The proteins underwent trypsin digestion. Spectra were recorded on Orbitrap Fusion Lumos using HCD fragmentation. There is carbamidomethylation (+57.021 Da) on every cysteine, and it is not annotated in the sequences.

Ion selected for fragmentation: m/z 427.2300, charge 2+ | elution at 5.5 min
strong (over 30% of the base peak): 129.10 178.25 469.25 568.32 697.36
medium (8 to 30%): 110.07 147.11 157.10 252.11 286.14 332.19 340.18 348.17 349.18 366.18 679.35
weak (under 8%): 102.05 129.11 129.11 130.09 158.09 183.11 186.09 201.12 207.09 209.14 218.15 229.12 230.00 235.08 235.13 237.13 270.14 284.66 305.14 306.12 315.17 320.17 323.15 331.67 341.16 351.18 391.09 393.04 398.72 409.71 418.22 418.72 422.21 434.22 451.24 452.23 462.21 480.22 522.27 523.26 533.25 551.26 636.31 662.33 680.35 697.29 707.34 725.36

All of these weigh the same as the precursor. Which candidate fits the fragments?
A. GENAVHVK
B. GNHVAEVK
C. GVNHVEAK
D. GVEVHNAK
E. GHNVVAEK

Choose D, GVEVHNAK. Count of matched b and y ions: 3 for A, 3 for B, 8 for C, 15 for D and 3 for E.

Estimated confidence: firm, 99%
Ions assigned: 129.10 [a2] | 697.36 [y6] | 469.25 [y4] | 568.32 [y5] | 157.10 [b2] | 332.19 [y3] | 340.18 [y6-H2O^2+] | 252.11 [internal HN] | 349.18 [y6^2+] | 366.18 [internal EVH] | 286.14 [b3] | 348.17 [internal EVH-H2O] | 110.07 [imm. H] | 679.35 [y6-H2O] | 147.11 [y1] | 201.12 [y2-NH3] | 237.13 [internal VH] | 480.22 [internal EVHN] | 452.23 [y4-NH3] | 315.17 [y3-NH3] | 323.15 [internal HNA] | 218.15 [y2] | 351.18 [internal VHN] | 284.66 [y5^2+] | 102.05 [imm. E] | 418.22 [p-H2O^2+] | 130.09 [y1-NH3] | 707.34 [b7] | 422.21 [internal VHNA] | 229.12 [internal VE] | 451.24 [y4-H2O] | 398.72 [y7^2+] | 636.31 [b6] | 158.09 [internal NA-CO] | 522.27 [b5] | 235.13 [y4^2+] | 186.09 [internal NA] | 209.14 [internal VH-CO] | 418.72 [p-NH3^2+]